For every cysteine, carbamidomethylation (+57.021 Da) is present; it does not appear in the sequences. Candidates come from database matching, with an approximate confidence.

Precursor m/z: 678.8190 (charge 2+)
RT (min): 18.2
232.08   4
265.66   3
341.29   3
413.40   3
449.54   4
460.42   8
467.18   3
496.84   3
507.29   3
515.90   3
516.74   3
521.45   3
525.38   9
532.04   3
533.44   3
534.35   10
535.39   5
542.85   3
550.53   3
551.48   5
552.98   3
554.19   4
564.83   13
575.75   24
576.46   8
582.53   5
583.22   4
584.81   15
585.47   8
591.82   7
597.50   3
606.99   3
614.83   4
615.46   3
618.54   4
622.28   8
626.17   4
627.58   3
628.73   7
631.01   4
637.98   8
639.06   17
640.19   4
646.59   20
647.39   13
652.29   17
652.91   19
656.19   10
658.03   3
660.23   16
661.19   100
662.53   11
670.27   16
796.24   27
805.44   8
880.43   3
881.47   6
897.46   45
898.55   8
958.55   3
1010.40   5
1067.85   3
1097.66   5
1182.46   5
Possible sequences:
1) STTGLTNM(+15.99)M(+15.99)NVR 99%
Modifications: oxidation on M8 and oxidation on M9; Monoisotopic mass: 1355.6173 Da; Error: +4.5 ppm; Backbone bonds with an ion: 6 of 11; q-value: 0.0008; Protein match: fructose-bisphosphatase (1F7.270, Q586C9); Position in protein: 290-301; Protein's organism: Trypanosoma brucei; Order not shown by the fragments: S1-T2, N7-V11
Ions assigned: 796.24 y6, 897.46 y7, 1010.40 y8, 534.35 y9^2, 584.81 y10^2, 460.42 b5, 1182.46 b11, 880.43 y7-NH3, 525.38 y9-H2O^2, 805.44 b8-NH3, 898.55 y7 13C

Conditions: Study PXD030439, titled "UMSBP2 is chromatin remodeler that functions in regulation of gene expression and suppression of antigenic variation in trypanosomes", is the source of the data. Organism: Trypanosoma brucei. Enzymatic digestion was performed using trypsin. Acquisition details: instrument LTQ Orbitrap, fragmentation CID. Fragment m/z values are accurate only to about 0.5.